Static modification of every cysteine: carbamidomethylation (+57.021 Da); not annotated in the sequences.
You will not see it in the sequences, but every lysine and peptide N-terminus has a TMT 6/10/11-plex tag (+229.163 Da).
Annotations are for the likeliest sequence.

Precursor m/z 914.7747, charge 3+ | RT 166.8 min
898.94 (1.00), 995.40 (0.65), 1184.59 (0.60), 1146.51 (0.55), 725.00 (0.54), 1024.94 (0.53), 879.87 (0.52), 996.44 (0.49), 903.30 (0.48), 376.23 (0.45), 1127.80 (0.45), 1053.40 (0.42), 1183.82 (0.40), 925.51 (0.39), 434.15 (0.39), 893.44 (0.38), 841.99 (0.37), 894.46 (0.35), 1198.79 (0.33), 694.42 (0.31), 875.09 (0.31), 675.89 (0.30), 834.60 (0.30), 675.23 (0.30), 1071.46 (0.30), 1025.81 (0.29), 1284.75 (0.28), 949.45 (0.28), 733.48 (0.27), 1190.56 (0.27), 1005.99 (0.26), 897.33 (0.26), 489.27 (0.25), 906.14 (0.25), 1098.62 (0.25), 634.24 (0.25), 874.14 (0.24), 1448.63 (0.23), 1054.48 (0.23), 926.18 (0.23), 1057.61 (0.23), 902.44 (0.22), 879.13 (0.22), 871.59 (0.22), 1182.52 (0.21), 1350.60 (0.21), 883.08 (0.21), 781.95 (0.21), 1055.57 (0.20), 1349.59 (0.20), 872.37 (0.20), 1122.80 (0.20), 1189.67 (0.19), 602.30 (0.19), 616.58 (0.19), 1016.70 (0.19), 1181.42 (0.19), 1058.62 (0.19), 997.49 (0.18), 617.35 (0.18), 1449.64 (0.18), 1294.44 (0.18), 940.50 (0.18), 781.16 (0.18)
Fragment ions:
434.15: y4
634.24: y6 +SL
893.44: y9 +GSD
1053.40: y10 +C
1181.42: y11 +Q
1294.44: y12 +L
995.40: b6
1349.59: b10
1448.63: b11 +V
725.00: b11^2
925.51: b14^2 +LQC
1098.62: b18^2
1198.79: b20^2 +LS
1284.75: b22^2 +GD
1189.67: b20-H2O^2
996.44: b6 isotope
1054.48: y10 isotope
1449.64: b11 isotope
Interpretation: VMEMFQPSAVVLQCGSDSLSGDR
Chance of being right: 90%
Precursor mass error: -0.1 ppm
Explained intensity: 29%
Bonds covered: 11 of 22
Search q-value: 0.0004
Species: Homo sapiens

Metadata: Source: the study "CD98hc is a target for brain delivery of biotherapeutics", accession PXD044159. Derived from Homo sapiens. Protease for the digest: trypsin. Fragment spectra were generated by CID and measured on Orbitrap Fusion. Fragments were measured at unit resolution, so match them within 0.5 m/z.